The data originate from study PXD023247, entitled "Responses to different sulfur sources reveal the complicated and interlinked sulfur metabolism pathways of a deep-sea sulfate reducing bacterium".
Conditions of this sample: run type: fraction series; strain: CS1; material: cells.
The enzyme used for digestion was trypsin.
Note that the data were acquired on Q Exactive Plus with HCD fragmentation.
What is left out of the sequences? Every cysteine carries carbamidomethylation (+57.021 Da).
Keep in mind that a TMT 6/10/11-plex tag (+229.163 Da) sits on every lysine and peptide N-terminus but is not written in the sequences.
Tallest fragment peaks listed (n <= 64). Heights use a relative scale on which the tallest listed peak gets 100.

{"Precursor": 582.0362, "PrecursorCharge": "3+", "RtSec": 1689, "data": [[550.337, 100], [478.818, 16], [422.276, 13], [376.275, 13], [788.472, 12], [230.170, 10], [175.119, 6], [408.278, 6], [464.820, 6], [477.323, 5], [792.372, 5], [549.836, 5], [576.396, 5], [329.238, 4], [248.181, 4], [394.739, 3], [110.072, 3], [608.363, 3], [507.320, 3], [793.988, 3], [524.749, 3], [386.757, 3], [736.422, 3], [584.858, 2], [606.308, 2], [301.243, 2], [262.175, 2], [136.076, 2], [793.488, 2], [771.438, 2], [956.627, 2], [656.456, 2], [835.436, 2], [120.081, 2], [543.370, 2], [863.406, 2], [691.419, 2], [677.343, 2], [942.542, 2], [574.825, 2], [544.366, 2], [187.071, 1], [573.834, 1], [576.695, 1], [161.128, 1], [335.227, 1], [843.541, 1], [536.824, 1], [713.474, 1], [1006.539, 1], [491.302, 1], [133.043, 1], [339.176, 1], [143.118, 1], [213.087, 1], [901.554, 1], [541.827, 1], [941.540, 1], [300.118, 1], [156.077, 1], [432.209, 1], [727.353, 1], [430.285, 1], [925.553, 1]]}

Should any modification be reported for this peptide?
No, none.

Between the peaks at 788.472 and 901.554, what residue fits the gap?
The gap amounts to 113.082; the matching residue is leucine or isoleucine (L/I) at residue mass 113.084.

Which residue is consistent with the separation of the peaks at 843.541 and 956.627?
The two peaks differ by 113.086; this matches leucine or isoleucine (L/I), residue mass 113.084.

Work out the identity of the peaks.
b5^2 478.818, b4^2 422.276, y1 376.275, y5 788.472, intact tag 230.170, y3 576.396, y5^2 394.739, b3^2 386.757, b7^2 584.858, y5-17 771.438, b5 956.627, y4 691.419, b4 843.541, y6 901.554, internal-PDS 300.118

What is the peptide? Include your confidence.
KANALPDSIK (confident)

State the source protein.
Single-stranded-DNA-specific exonuclease RecJ (recJ, A0A6P1ZB21), residues 540 to 549.